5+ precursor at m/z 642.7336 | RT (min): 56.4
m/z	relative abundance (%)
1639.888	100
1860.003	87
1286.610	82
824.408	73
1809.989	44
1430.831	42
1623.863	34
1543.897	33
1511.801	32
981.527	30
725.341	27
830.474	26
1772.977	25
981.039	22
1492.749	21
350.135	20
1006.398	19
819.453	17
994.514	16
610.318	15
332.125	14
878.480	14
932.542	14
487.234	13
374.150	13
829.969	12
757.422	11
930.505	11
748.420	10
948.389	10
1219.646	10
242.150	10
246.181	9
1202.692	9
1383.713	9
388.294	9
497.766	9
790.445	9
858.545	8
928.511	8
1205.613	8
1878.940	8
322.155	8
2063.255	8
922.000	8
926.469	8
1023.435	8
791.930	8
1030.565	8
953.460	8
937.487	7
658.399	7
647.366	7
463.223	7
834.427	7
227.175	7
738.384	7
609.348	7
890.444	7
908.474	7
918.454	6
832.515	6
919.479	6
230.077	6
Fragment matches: y16 at 1860.003, y12 at 1430.831, y13 at 1543.897, y15 at 1772.977, y17(2+) at 981.039, b9-NH3 at 1006.398, y15-NH3(2+) at 878.480, b4 at 487.234, b3 at 374.150, y14(2+) at 829.969, y16(2+) at 930.505, b8-H2O at 948.389, y10 at 1202.692, y3 at 388.294, y7 at 858.545, y16-NH3(2+) at 922.000, b9 at 1023.435, y11(2+) at 658.399, y24(3+) at 908.474
Possible identities:
1) MNQLYDNSGLLTSNDLDIDTKNKLDLKK (90%)
Modifications: none
Elemental formula: C137H229N37O49S
Calculated monoisotopic mass: 3208.6286 Da
Intensity explained: 31%
Cleavages seen: 13 of 27
Precursor neutral mass: 3208.632 Da
Order taken from the database: M1-Q3, Y5-G9, D19-K21, N22-D25, L26-K28

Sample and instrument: The biological source of the sample is Candida albicans. The study develops mass spectrometry and bioinformatics pipelines to detect low-level amino acid misincorporation across the Candida albicans proteome. It compares a wild-type strain with an engineered strain that misincorporates leucine at high levels at CUG codons. Each lysate was split into 8 gel fractions, and the fractions were reinjected using exclusion lists. The sample: strain: T0; genotype: wild type; material: cells; medium: YPD; time: exponential phase (OD 1.0-1.5). Digestion: trypsin. Tandem mass spectra were obtained on Q Exactive.